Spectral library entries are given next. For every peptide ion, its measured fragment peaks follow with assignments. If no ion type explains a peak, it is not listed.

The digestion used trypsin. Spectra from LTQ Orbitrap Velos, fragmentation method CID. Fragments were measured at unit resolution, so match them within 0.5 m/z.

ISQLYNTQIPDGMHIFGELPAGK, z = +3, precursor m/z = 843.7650
628.84;801 y12²⁺,735.08;10000 y14²⁺,777.30;1688 y21³⁺,791.64;2646 y15²⁺,800.16;897 b14²⁺,818.29;867 y8,855.76;436 y16²⁺,906.22;1909 y17²⁺,931.50;837 y9,948.43;565 b8
963.24;4851 y18²⁺,1043.58;626 b9-H2O,1044.78;7847 y19²⁺,1061.60;1469 b9,1062.56;708 b9 iso1,1101.28;3740 y20²⁺,1208.85;555 y22²⁺,1468.74;500 y14
Assignment confidence: almost certain